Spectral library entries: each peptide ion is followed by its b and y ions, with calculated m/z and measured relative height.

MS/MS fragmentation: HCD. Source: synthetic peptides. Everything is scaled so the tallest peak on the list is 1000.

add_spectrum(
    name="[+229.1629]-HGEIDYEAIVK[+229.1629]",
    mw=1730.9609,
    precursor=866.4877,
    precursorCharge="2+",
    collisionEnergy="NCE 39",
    peak_list=[(367.23,670,"b1"),(376.28,1000,"y1"),(391.21,100,"b5^2"),(424.25,170,"b2"),(472.74,50,"b6^2"),(475.34,630,"y2"),(537.26,100,"b7^2"),(553.29,690,"b3"),(572.78,30,"b8^2"),(588.43,270,"y3"),(659.47,350,"y4"),(666.38,210,"b4"),(781.40,770,"b5"),(944.47,150,"b6"),(951.57,320,"y6"),(1066.60,140,"y7"),(1073.51,340,"b7"),(1144.55,370,"b8"),(1179.68,70,"y8"),(1257.63,200,"b9"),(1308.72,30,"y9"),(1356.70,100,"b10"),(1365.75,180,"y10")]
)

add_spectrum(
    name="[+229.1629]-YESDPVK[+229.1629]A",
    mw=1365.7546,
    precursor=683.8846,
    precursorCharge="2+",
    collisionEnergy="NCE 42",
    peak_list=[(393.23,200,"b1"),(447.31,320,"y2"),(522.28,250,"b2"),(546.38,80,"y3"),(609.31,120,"b3"),(639.36,20,"b7^2"),(643.43,900,"y4"),(724.34,1000,"b4"),(758.46,30,"y5"),(821.39,60,"b5"),(845.49,40,"y6"),(920.46,70,"b6"),(974.54,50,"y7")]
)

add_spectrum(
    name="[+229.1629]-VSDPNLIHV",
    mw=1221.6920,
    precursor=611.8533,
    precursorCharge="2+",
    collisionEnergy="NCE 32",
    peak_list=[(255.15,1000,"y2"),(329.24,70,"b1"),(368.23,90,"y3"),(416.27,20,"b2"),(481.31,20,"y4"),(531.30,630,"b3"),(553.31,210,"b8^2"),(628.35,30,"b4"),(692.41,140,"y6"),(742.39,340,"b5"),(855.48,510,"b6"),(968.56,550,"b7")]
)

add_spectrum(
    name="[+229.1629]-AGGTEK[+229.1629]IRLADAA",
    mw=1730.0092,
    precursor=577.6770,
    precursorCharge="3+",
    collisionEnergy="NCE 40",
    peak_list=[(161.09,100,"y2"),(301.21,250,"b1"),(358.23,75,"b2"),(415.25,125,"b3"),(501.80,1000,"b6^2"),(516.30,150,"b4"),(543.85,175,"y8^2"),(558.34,425,"b7^2"),(616.34,100,"y6"),(645.34,150,"b5"),(658.89,50,"y10^2"),(687.40,75,"y11^2"),(715.91,325,"y12^2"),(729.43,50,"y7"),(785.97,100,"b11^2")]
)

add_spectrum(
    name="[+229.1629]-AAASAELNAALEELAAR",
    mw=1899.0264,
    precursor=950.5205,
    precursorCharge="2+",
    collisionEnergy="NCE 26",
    peak_list=[(175.12,530,"y1"),(246.16,140,"y2"),(301.21,850,"b1"),(317.19,210,"y3"),(372.24,860,"b2"),(430.28,510,"y4"),(443.28,1000,"b3"),(530.31,590,"b4"),(559.32,630,"y5"),(601.35,550,"b5"),(688.36,210,"y6"),(729.38,80,"y14^2"),(730.39,820,"b6"),(801.45,260,"y7"),(843.48,540,"b7"),(872.48,360,"y8"),(943.52,640,"y9"),(1028.56,340,"b9"),(1057.56,530,"y10"),(1099.59,330,"b10"),(1170.65,640,"y11"),(1212.68,270,"b11"),(1299.69,430,"y12"),(1341.72,290,"b12"),(1370.73,370,"y13"),(1457.76,680,"y14"),(1470.76,270,"b13"),(1528.80,400,"y15"),(1583.85,130,"b14"),(1599.83,520,"y16"),(1654.88,90,"b15")]
)

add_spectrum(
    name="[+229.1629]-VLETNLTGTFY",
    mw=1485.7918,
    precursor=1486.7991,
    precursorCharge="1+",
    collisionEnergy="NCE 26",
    peak_list=[(329.24,140,"b1"),(442.32,140,"b2"),(571.37,340,"b3"),(672.41,260,"b4"),(786.46,540,"b5"),(899.54,930,"b6"),(916.44,20,"y8"),(1000.59,1000,"b7"),(1057.61,440,"b8"),(1158.66,920,"b9"),(1305.73,700,"b10")]
)

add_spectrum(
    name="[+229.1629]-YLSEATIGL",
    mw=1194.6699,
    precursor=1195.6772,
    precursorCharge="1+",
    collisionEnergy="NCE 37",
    peak_list=[(393.23,1000,"b1"),(506.32,570,"b2"),(593.35,430,"b3"),(722.39,860,"b4"),(793.43,600,"b5"),(894.48,360,"b6"),(1007.56,30,"b7"),(1064.58,40,"b8")]
)

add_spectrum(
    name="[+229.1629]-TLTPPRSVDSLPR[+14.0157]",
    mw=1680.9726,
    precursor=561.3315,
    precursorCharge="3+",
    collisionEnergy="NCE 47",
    peak_list=[(189.13,960,"y1"),(286.19,300,"y2"),(331.22,640,"b1"),(399.27,80,"y3"),(444.30,830,"b2"),(448.28,80,"b6^2"),(486.30,940,"y4"),(545.35,1000,"b3"),(569.32,100,"y10^2"),(598.85,720,"b9^2"),(601.33,210,"y5"),(619.85,80,"y11^2"),(642.36,170,"b10^2"),(700.40,100,"y6"),(787.43,230,"y7")]
)